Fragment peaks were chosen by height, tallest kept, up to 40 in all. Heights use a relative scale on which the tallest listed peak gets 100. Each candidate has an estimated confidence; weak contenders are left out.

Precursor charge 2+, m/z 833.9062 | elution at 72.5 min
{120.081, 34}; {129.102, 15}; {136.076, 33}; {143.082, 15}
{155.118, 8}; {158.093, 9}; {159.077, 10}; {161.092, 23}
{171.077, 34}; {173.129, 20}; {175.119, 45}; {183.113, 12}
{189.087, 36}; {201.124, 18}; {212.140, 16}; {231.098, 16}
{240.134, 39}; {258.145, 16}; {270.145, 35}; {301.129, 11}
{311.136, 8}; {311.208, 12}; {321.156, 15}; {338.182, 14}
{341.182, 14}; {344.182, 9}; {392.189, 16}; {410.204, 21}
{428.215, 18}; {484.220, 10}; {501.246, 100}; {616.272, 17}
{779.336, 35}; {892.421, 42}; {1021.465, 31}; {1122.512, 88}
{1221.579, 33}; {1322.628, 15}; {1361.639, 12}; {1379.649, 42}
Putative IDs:
1) STVGTVTEIYDYYR: confident
Modified residues: none | Elemental formula: C75H111N17O26 | Explained intensity: 83% | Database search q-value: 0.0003 | Source protein: UvrABC system protein A (uvrA, Q73NZ0) | Protein positions: 105-118 | Species: Treponema denticola | Residues the ladder does not order: S1-T2
Fragment assignments:
501.246 → y3
1122.512 → y8
175.119 → y1
1379.649 → y11
892.421 → y6
240.134 → internal TVG-H2O
189.087 → b2
779.336 → y5
270.145 → b3-H2O
171.077 → b2-H2O
1221.579 → y9
136.076 → imm(Y)
1021.465 → y7
161.092 → a2
173.129 → internal TV-CO
201.124 → internal TV
428.215 → b5-H2O
616.272 → y4
258.145 → internal TVG
231.098 → internal TE
321.156 → y2-NH3
1322.628 → y10
338.182 → y2
1361.639 → y11-H2O
183.113 → internal TV-H2O
159.077 → internal GT
484.220 → y3-NH3
158.093 → y1-NH3
344.182 → internal TEI

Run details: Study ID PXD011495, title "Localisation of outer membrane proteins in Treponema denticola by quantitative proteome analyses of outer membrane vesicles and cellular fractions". The specimen is from Treponema denticola ATCC 35405. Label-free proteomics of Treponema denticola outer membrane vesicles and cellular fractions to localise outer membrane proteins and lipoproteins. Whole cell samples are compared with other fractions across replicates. Sample details: strain: ATCC 35405. The proteins had been digested by trypsin. Acquisition: HCD on Q Exactive.